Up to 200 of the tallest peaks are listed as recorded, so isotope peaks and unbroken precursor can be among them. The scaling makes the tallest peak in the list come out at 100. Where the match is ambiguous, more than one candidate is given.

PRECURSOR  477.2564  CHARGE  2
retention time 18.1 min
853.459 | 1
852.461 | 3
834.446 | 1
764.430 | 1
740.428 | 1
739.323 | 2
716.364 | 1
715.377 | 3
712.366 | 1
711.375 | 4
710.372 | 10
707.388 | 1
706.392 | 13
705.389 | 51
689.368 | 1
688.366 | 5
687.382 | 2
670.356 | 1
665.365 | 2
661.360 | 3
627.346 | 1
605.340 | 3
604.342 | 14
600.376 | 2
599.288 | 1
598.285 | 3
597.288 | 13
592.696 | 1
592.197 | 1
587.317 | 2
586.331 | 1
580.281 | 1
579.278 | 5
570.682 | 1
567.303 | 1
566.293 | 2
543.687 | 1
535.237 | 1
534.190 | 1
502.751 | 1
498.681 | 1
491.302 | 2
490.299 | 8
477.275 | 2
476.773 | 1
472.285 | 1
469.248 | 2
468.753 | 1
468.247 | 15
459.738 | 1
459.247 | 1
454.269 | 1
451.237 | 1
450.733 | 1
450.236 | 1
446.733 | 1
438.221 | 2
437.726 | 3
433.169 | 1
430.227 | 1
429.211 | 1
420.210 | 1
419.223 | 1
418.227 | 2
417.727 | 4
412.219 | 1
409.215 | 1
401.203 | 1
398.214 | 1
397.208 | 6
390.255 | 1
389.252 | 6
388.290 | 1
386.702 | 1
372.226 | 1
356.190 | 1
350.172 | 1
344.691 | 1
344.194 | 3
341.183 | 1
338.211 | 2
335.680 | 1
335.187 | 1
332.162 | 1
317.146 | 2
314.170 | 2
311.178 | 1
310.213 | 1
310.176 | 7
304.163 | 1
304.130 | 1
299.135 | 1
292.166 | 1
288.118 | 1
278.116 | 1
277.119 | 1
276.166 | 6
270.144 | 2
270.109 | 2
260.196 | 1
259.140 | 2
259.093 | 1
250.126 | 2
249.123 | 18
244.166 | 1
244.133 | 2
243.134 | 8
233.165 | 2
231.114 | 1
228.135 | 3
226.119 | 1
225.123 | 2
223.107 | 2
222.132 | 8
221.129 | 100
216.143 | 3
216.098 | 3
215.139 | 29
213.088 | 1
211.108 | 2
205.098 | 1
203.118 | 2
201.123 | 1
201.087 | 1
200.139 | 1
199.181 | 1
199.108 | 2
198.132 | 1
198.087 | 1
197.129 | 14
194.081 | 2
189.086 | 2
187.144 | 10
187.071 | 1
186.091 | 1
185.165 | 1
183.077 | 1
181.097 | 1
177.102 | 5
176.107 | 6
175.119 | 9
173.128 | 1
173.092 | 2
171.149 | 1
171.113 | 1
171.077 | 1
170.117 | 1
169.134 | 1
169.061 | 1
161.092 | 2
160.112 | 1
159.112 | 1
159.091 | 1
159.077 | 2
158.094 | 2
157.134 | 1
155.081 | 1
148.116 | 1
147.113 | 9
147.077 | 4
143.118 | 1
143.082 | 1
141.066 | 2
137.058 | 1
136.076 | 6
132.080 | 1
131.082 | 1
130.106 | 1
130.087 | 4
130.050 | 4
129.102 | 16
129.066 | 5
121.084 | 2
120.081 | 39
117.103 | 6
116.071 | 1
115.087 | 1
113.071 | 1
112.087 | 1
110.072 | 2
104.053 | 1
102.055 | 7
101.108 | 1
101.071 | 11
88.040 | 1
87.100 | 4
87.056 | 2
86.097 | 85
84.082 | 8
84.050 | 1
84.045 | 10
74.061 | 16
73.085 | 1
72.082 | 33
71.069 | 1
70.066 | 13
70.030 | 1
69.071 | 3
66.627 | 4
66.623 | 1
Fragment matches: 175.119 = y1 +R, 276.166 = y2 +T, 389.252 = y3 +L, 490.299 = y4 +T, 604.342 = y5 +N, 705.389 = y6 +T, 852.461 = y7 +F, 249.123 = b2 +TF, 350.172 = b3 +T, 158.094 = y1-17, 259.140 = y2-17, 372.226 = y3-17, 472.285 = y4-18, 586.331 = y5-18, 587.317 = y5-17, 687.382 = y6-18, 688.366 = y6-17, 344.194 = y6-18^2, 834.446 = y7-18, 417.727 = y7-18^2, 231.114 = b2-18, 332.162 = b3-18, 74.061 = a1, 221.129 = a2, 468.247 = precursor-18^2, 187.144 = int TL-28, 197.129 = int TL-18, 198.087 = int TN-18, 215.139 = int TL, 216.098 = int TN, 299.135 = int TNT-18, 317.146 = int TNT, 430.227 = int TNTL, 86.097 = L/I immonium, 87.056 = N immonium, 112.087 = R-17 immonium, 120.081 = F immonium, 87.100 = L/I immonium 13C, 121.084 = F immonium 13C, 198.132 = int TL-18 13C, 216.143 = int TL 13C, 222.132 = a2 13C, 250.126 = b2 13C, 390.255 = y3 13C, 418.227 = y7-18^2 13C, 491.302 = y4 13C, 605.340 = y5 13C, 689.368 = y6-17 13C, 706.392 = y6 13C, 853.459 = y7 13C
Leading candidate: TFTNTLTR
Probability correct: 0.99
Mods: none; Molecular formula: C41H68N12O14; Monoisotopic mass: 952.4978 Da; Matched intensity: 59%; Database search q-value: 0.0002; Organism: Myxococcus xanthus; Precursor neutral mass: 952.498 Da

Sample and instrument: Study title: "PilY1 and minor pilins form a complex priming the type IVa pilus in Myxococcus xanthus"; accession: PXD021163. Material from Myxococcus xanthus DK 1622 was analysed. Sample details: strain: DK1622 derivative. The protein sample was treated with trypsin for digestion. Instrument used: Q Exactive.